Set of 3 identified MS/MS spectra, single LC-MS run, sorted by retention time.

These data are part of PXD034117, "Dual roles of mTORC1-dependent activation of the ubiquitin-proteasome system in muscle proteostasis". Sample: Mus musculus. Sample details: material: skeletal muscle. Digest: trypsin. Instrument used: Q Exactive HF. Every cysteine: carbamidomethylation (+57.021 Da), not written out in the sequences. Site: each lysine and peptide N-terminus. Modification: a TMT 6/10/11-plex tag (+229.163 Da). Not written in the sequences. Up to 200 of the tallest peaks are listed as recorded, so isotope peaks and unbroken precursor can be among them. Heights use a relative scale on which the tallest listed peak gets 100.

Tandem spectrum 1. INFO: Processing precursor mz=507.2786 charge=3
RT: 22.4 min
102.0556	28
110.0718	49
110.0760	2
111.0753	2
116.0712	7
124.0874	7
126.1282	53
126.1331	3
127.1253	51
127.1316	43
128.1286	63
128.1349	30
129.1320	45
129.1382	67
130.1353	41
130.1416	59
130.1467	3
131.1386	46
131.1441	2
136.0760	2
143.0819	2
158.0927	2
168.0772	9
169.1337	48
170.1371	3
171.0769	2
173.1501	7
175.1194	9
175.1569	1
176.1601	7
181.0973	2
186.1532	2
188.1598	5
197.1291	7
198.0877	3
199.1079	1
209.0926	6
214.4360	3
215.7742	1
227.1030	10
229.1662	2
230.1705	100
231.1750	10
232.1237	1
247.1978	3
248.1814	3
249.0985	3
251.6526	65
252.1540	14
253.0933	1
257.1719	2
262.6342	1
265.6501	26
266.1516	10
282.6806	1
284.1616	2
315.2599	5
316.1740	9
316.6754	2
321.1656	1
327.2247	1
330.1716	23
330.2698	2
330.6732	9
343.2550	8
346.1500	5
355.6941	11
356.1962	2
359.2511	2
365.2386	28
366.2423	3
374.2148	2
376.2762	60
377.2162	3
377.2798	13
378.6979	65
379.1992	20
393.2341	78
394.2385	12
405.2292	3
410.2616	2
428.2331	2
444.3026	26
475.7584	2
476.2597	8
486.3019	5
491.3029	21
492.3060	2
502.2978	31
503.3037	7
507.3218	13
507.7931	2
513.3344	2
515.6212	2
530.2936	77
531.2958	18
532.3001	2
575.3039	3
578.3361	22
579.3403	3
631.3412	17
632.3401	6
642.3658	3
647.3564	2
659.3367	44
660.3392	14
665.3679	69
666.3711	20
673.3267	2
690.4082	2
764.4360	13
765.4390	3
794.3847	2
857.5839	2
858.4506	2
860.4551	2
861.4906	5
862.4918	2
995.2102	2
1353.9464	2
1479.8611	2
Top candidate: YHEPVSSDK
Chance of being right: 99%
Peak identities: 102.06 -> imm E, 110.07 -> imm H, 111.08 -> imm H iso1, 126.13 -> reporter ion, 126.13 -> reporter ion, 127.13 -> reporter ion, 127.13 -> reporter ion, 128.13 -> reporter ion, 128.13 -> reporter ion, 129.13 -> reporter ion, 129.14 -> reporter ion, 130.14 -> reporter ion, 130.14 -> reporter ion, 130.15 -> reporter ion, 131.14 -> reporter ion, 131.14 -> reporter ion, 136.08 -> imm Y, 169.13 -> PV-CO internal, 170.14 -> PV-CO internal iso1, 197.13 -> PV internal, 199.11 -> EP-CO internal, 209.09 -> EP-H2O internal, 227.10 -> EP internal, 230.17 -> cleaved tag, 231.18 -> cleaved tag iso1, 265.65 -> b(2) 2+, 266.15 -> PVS-H2O internal, 284.16 -> PVS internal, 321.17 -> b(3)-H2O 2+, 330.17 -> b(3) 2+, 330.67 -> b(3) 2+ iso1, 359.25 -> y(1)-NH3, 365.24 -> a(1), 366.24 -> a(1) iso1, 376.28 -> y(1), 377.28 -> y(1) iso1, 378.70 -> b(4) 2+, 379.20 -> b(4) 2+ iso1, 393.23 -> b(1), 394.24 -> b(1) iso1, 428.23 -> b(5) 2+, 491.30 -> y(2), 492.31 -> y(2) iso1, 502.30 -> a(2), 503.30 -> a(2) iso1, 530.29 -> b(2), 531.30 -> b(2) iso1, 532.30 -> b(2) iso2, 578.34 -> y(3), 579.34 -> y(3) iso1, 631.34 -> a(3), 632.34 -> a(3) iso1, 647.36 -> y(4)-H2O, 659.34 -> b(3), 660.34 -> b(3) iso1, 665.37 -> y(4), 666.37 -> y(4) iso1, 764.44 -> y(5), 765.44 -> y(5) iso1, 861.49 -> y(6), 862.49 -> y(6) iso1

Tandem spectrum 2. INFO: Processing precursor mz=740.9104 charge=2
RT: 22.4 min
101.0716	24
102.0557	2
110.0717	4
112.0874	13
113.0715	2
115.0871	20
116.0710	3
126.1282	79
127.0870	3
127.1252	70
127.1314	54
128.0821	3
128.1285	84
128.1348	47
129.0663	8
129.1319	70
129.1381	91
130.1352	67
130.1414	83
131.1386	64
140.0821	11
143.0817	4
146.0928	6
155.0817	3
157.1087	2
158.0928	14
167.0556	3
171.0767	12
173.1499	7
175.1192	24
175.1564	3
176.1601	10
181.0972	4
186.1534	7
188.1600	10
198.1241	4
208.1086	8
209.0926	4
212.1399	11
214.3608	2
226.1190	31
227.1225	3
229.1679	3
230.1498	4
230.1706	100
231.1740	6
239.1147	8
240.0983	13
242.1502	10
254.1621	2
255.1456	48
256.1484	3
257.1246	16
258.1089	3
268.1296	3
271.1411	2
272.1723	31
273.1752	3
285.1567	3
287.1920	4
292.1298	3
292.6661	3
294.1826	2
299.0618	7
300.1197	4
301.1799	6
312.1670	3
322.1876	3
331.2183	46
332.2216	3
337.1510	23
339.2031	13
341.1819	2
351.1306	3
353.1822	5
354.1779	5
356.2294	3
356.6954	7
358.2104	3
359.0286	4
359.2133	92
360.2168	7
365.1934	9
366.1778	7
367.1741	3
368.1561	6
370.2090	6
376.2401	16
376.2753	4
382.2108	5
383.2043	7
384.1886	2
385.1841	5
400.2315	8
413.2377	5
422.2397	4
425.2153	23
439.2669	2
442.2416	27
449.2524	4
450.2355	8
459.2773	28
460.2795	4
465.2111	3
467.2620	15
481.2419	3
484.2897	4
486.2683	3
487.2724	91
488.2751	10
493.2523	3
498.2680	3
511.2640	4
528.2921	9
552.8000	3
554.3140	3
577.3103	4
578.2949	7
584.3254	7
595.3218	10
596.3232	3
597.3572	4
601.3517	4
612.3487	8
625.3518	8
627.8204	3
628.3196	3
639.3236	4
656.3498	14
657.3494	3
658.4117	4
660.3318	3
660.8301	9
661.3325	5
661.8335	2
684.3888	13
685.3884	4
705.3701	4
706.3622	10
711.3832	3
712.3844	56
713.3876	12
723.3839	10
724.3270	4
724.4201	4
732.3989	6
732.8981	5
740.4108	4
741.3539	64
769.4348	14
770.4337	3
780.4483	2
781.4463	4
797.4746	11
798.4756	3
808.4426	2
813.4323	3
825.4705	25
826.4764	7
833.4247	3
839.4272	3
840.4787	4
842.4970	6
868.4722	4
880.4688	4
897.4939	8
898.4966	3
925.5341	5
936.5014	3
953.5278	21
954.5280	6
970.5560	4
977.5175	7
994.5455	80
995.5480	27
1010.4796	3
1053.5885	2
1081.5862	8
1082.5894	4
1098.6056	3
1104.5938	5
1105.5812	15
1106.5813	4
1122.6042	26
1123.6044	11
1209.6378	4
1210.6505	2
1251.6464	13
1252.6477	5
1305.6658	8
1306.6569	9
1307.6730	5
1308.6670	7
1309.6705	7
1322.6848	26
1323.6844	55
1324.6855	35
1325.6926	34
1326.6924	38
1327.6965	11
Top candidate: EQPQLQQQPR
Chance of being right: 99%
Peak identities: 101.07 -> imm Q, 102.06 -> imm E, 112.09 -> imm R-NH3, 126.13 -> reporter ion, 127.13 -> reporter ion, 127.13 -> reporter ion, 128.13 -> reporter ion, 128.13 -> reporter ion, 129.13 -> reporter ion, 129.14 -> reporter ion, 130.14 -> reporter ion, 130.14 -> reporter ion, 131.14 -> reporter ion, 157.11 -> y(1)-H2O, 158.09 -> y(1)-NH3, 175.12 -> y(1), 198.12 -> QP-CO internal, 226.12 -> QP internal, 227.12 -> QP internal iso1, 230.17 -> cleaved tag, 231.17 -> cleaved tag iso1, 242.15 -> QL internal, 254.16 -> y(2)-H2O, 255.15 -> y(2)-NH3, 256.15 -> y(2)-NH3 iso1, 257.12 -> QQ internal, 272.17 -> y(2), 273.18 -> y(2) iso1, 331.22 -> a(1), 332.22 -> a(1) iso1, 339.20 -> PQL internal, 354.18 -> QPQ internal, 359.21 -> b(1), 360.22 -> b(1) iso1, 370.21 -> QLQ internal, 383.20 -> y(3)-NH3, 385.18 -> QQQ internal, 400.23 -> y(3), 449.25 -> y(7) 2+, 459.28 -> a(2), 460.28 -> a(2) iso1, 467.26 -> QPQL internal, 487.27 -> b(2), 488.28 -> b(2) iso1, 498.27 -> QLQQ internal, 511.26 -> y(4)-NH3, 528.29 -> y(4), 584.33 -> b(3), 595.32 -> PQLQQ internal, 596.32 -> PQLQQ internal iso1, 639.32 -> y(5)-NH3, 656.35 -> y(5), 657.35 -> y(5) iso1, 684.39 -> a(4), 685.39 -> a(4) iso1, 712.38 -> b(4), 713.39 -> b(4) iso1, 723.38 -> PQLQQQ internal, 732.40 -> prec-NH3 2+, 732.90 -> prec-NH3 2+ iso1, 769.43 -> y(6), 770.43 -> y(6) iso1, 797.47 -> a(5), 798.48 -> a(5) iso1, 808.44 -> b(5)-NH3, 825.47 -> b(5), 826.48 -> b(5) iso1, 880.47 -> y(7)-NH3, 897.49 -> y(7), 898.50 -> y(7) iso1, 925.53 -> a(6), 936.50 -> b(6)-NH3, 953.53 -> b(6), 954.53 -> b(6) iso1, 977.52 -> y(8)-NH3, 994.55 -> y(8), 995.55 -> y(8) iso1, 1053.59 -> a(7), 1081.59 -> b(7), 1082.59 -> b(7) iso1, 1105.58 -> y(9)-NH3, 1106.58 -> y(9)-NH3 iso1, 1122.60 -> y(9), 1123.60 -> y(9) iso1, 1209.64 -> b(8), 1210.65 -> b(8) iso1

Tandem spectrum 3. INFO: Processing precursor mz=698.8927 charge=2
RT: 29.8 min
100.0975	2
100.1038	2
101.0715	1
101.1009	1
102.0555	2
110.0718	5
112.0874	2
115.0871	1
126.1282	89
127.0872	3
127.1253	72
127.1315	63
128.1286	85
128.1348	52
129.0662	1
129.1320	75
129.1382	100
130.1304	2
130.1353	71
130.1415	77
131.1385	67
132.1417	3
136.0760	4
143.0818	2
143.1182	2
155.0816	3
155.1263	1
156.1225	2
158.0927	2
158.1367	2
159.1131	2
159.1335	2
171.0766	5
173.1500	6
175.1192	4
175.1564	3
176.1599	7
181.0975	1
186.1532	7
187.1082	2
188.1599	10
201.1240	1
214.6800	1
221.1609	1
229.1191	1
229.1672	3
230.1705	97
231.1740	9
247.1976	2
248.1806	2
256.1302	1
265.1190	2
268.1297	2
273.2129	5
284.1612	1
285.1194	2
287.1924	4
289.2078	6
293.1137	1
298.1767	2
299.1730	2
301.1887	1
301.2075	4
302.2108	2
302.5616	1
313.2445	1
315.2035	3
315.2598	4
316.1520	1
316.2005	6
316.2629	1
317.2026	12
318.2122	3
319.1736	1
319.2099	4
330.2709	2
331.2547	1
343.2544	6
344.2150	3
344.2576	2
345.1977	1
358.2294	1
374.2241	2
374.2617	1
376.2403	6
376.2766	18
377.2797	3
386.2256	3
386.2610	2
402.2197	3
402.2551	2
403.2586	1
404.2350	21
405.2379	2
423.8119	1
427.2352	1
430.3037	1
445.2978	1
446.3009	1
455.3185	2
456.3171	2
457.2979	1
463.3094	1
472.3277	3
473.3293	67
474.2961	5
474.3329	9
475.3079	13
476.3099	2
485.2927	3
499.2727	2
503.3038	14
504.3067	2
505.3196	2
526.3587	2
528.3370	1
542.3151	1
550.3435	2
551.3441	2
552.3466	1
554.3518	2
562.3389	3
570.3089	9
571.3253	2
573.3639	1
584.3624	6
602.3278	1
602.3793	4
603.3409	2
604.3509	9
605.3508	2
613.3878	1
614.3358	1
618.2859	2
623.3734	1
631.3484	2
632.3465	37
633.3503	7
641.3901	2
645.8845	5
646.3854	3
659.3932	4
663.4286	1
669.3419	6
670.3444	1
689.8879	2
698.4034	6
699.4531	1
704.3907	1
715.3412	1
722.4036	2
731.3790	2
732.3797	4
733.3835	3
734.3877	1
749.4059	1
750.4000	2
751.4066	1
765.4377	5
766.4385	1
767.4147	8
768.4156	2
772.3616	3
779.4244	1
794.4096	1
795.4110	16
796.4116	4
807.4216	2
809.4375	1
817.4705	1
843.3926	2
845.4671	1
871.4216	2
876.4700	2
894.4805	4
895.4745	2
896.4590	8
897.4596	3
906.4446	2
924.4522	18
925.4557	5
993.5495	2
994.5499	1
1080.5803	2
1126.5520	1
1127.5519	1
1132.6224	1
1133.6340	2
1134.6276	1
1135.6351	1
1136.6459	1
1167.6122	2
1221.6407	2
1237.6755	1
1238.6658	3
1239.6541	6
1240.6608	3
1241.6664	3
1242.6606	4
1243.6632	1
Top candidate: SSVEYEPK
Chance of being right: 99%
Peak identities: 102.06 -> imm E, 126.13 -> reporter ion, 127.13 -> reporter ion, 127.13 -> reporter ion, 128.13 -> reporter ion, 128.13 -> reporter ion, 129.13 -> reporter ion, 129.14 -> reporter ion, 130.13 -> reporter ion, 130.14 -> reporter ion, 130.14 -> reporter ion, 131.14 -> reporter ion, 132.14 -> reporter ion iso1, 136.08 -> imm Y, 159.11 -> SV-CO internal, 187.11 -> SV internal, 201.12 -> VE-CO internal, 229.12 -> VE internal, 230.17 -> cleaved tag, 231.17 -> cleaved tag iso1, 265.12 -> EY-CO internal, 289.21 -> a(1), 293.11 -> EY internal, 316.15 -> SVE internal, 317.20 -> b(1), 376.24 -> a(2), 376.28 -> y(1), 377.28 -> y(1) iso1, 386.23 -> b(2)-H2O, 404.24 -> b(2), 405.24 -> b(2) iso1, 455.32 -> y(2)-H2O, 473.33 -> y(2), 474.33 -> y(2) iso1, 475.31 -> a(3), 476.31 -> a(3) iso1, 485.29 -> b(3)-H2O, 503.30 -> b(3), 504.31 -> b(3) iso1, 584.36 -> y(3)-H2O, 604.35 -> a(4), 605.35 -> a(4) iso1, 614.34 -> b(4)-H2O, 632.35 -> b(4), 633.35 -> b(4) iso1, 689.89 -> prec-H2O 2+, 765.44 -> y(4), 766.44 -> y(4) iso1, 767.41 -> a(5), 768.42 -> a(5) iso1, 795.41 -> b(5), 796.41 -> b(5) iso1, 876.47 -> y(5)-H2O, 894.48 -> y(5), 896.46 -> a(6), 897.46 -> a(6) iso1, 906.44 -> b(6)-H2O, 924.45 -> b(6), 925.46 -> b(6) iso1, 993.55 -> y(6), 994.55 -> y(6) iso1, 1080.58 -> y(7)